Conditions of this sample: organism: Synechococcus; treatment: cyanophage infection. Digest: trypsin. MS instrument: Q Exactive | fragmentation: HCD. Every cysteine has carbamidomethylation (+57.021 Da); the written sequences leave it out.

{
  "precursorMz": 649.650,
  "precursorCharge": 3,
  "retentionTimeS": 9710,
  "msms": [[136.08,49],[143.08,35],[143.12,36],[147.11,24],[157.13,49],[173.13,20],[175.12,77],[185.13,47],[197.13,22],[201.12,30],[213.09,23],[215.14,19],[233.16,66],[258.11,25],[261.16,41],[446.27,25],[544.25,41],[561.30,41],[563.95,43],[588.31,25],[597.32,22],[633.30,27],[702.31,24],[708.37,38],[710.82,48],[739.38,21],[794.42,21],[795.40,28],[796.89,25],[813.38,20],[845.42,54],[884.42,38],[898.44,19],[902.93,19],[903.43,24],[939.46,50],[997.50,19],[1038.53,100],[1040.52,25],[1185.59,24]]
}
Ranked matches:
  AADPDLVMHLAAESHVDR - secure, 99%
PTMs: none
Molecular formula: C82H131N25O28S
Bonds covered: 9 of 17
Precursor neutral mass: 1945.928 Da
Residues the ladder does not order: L6-V7, A11-D17
Peaks accounted for: 143.08 b2, 175.12 y1, 258.11 b3, 563.95 y15³⁺, 633.30 y11²⁺, 739.38 y13²⁺, 796.89 y14²⁺, 813.38 b8, 845.42 y15²⁺, 884.42 y8, 902.93 y16²⁺, 903.43 y16²⁺ isotope, 997.50 y9